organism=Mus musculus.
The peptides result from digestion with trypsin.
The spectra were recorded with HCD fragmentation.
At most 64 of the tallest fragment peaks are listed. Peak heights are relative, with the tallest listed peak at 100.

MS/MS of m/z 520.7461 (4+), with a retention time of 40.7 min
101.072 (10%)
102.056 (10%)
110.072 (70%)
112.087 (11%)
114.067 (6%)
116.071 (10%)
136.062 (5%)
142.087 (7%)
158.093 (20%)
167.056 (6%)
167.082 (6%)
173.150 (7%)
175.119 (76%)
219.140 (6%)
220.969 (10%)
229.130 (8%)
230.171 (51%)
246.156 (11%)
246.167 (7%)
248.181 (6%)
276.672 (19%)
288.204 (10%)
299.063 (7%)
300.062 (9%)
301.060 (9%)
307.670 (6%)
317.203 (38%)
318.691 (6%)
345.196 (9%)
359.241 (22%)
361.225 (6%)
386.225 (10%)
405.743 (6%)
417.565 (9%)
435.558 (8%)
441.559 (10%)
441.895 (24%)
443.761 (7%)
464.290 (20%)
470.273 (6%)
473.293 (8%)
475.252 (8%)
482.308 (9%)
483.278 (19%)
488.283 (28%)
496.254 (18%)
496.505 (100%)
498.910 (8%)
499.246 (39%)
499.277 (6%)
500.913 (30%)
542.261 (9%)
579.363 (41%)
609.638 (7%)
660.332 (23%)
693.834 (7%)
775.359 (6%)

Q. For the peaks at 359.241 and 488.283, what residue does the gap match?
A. Gap: 129.042 | Match: glutamate (E) | Residue mass: 129.043

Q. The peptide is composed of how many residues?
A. A total of 16 residues.

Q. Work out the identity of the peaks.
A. y1 at 175.119, y2 at 246.156, y3 at 359.241, y4 at 488.283, y6 at 660.332, y7 at 775.359, b1 at 317.203, y1-NH3 at 158.093, y2-NH3 at 229.130, y4-H2O at 470.273, b3-H3PO4 at 483.278, precursor-H3PO4^4 at 496.254, internal-GRRE at 499.277, Imm-E at 102.056, Imm-R-NH3 at 112.087, cleaved tag at 230.171

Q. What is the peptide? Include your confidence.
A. (+229.16)-SPS(+79.97)PGRREEDGDELAR
Est. probability: 0.95

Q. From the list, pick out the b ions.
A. b1.

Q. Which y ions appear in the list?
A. y1, y2, y3, y4, y6 and y7.

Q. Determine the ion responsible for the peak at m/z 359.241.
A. At m/z 359.241: y3, corresponding to the last 3 residues (LAR), charge 1+.